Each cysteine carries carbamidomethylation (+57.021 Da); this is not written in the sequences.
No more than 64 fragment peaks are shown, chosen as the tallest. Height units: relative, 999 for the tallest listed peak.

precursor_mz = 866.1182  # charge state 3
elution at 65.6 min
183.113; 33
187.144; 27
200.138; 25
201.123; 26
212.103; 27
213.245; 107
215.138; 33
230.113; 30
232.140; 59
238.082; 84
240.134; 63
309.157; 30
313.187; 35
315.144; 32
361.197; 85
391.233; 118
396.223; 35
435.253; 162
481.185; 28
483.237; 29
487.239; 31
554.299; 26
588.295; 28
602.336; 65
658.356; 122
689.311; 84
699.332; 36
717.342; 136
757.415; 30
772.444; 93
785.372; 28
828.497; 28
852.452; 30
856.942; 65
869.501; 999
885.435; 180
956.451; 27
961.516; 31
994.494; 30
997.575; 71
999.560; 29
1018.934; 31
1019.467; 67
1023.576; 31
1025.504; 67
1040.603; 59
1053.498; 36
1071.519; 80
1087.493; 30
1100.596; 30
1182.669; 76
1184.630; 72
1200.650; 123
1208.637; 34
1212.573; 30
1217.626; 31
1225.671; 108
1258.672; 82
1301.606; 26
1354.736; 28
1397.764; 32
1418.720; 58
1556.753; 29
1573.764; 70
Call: KESAATEPAWQTAGQK[+43.0058]PGLQIWR (very likely)
Modifications: carbamylation on K16
Formula: C115H178N34O35
Explained intensity: 54%
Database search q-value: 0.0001
Residues the ladder does not order: K1-T6, P8-A9, T12-A13, G14-Q15, G18-L19, Q20-I21, W22-R23
Ion assignments: internal-QT-18 = 212.10; internal-QT = 230.11; b2-18 = 240.13; internal-WQ = 315.14; y2 = 361.20; internal-PGLQ = 396.22; y7^2 = 435.25; internal-PAWQ = 483.24; b6 = 588.30; y4 = 602.34; b7-18 = 699.33; b7 = 717.34; y6 = 772.44; y7 = 869.50; b9 = 885.44; y8-17 = 1023.58; y8 = 1040.60; b10-18 = 1053.50; b10 = 1071.52; y10-17 = 1208.64; y10 = 1225.67; y12 = 1397.76; b15 = 1556.75

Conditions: This sample is of Dreissena polymorpha origin. Protease used: trypsin. Acquired on Q Exactive.